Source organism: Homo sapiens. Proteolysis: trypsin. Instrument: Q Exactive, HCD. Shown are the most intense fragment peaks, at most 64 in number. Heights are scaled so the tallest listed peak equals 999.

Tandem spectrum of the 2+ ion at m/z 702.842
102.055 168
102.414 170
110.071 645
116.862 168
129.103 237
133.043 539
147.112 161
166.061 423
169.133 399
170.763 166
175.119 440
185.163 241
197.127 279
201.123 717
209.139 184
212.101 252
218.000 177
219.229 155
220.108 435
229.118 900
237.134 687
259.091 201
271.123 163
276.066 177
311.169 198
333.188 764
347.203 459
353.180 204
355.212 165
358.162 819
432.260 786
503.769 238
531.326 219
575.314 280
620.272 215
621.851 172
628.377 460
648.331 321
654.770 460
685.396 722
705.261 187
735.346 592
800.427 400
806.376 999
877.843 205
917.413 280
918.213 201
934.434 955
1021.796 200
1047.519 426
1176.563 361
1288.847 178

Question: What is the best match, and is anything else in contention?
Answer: {"VEELQAC(cam)VETAR": "99%"}

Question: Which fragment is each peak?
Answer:
y7: 806.376
y8: 934.434
b2: 229.118
b3: 358.162
a2: 201.123
y6: 735.346
immonium C(cam): 133.043
y3: 347.203
y1: 175.119
y9: 1047.519
y10: 1176.563
y5: 575.314
y8-NH3: 917.413
immonium E: 102.055